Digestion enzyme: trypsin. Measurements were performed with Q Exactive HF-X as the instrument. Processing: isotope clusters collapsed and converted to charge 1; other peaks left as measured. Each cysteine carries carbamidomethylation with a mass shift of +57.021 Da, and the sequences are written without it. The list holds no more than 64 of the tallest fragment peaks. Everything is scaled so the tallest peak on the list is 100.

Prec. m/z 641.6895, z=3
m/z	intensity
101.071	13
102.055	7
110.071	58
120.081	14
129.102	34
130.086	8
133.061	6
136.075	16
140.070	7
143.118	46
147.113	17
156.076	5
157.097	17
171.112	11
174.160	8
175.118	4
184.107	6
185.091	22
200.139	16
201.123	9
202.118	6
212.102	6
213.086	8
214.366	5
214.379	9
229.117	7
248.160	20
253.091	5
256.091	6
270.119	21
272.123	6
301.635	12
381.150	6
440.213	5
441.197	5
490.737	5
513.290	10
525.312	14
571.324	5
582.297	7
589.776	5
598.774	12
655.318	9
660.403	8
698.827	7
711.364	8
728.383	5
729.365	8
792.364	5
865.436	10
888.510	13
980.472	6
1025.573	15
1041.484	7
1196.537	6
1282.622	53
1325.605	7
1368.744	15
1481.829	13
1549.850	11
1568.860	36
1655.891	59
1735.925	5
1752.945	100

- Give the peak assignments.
  y1 (147.11) | y2 (248.16) | y6 (660.40) | y8 (888.51) | y9 (1025.57) | y9(2+) (513.29) | y12 (1368.74) | y13 (1481.83) | y14 (1568.86) | y15 (1655.89) | y16 (1752.95) | b2 (171.11) | y1-H2O (129.10) | y1-NH3 (130.09) | y16-NH3 (1735.93) | a2 (143.12) | int(PS-CO) (157.10) | int(PS) (185.09) | int(SL) (201.12) | int(LD) (229.12) | int(PSS) (272.12) | immonium E (102.06) | immonium H (110.07)

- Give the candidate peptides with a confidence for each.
  GLPSSLTELHLDGNKITK (near certain, 99%)

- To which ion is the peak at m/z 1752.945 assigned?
  The ion y16 gives the peak at m/z 1752.945; it corresponds to the last 16 residues (PSSLTELHLDGNKITK), charge 1+.

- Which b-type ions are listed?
  b2.